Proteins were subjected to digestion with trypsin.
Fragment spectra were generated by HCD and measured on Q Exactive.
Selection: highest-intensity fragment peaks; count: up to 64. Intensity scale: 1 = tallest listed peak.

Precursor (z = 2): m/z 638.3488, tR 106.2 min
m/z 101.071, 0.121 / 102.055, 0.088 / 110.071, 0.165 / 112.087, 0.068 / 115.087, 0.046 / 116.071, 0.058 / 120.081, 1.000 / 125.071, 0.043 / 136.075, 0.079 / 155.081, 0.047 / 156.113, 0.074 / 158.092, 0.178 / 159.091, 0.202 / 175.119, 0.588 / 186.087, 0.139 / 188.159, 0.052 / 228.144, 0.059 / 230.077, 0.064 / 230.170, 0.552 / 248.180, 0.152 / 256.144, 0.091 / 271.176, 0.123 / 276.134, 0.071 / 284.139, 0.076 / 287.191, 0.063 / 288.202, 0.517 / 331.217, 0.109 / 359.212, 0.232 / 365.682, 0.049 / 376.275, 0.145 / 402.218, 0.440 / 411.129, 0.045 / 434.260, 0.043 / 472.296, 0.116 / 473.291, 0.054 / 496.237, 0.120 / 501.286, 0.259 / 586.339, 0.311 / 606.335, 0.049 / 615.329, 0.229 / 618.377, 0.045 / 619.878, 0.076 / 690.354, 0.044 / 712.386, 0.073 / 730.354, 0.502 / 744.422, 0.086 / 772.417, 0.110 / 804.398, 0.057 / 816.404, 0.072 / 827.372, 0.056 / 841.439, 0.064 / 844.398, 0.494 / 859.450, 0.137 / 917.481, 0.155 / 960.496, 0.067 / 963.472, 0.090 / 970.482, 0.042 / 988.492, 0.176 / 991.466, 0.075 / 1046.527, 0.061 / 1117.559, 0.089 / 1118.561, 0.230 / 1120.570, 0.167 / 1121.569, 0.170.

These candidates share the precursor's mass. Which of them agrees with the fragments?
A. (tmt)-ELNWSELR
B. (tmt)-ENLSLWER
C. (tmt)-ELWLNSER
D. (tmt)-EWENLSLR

Selected: A, (tmt)-ELNWSELR.

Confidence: firm, 99%
Peak labels: y1 at 175.119, y2 at 288.202, y5 at 690.354, y6 at 804.398, y7 at 917.481, b1 at 359.212, b2 at 472.296, b3 at 586.339, b4 at 772.417, b5 at 859.450, b6 at 988.492, y1-NH3 at 158.092, y2-NH3 at 271.176, b5-H2O at 841.439, b6-H2O at 970.482, a1 at 331.217, a4 at 744.422, a6 at 960.496, imm E at 102.055, imm R-NH3 at 112.087, imm W at 159.091, cleaved tag at 230.170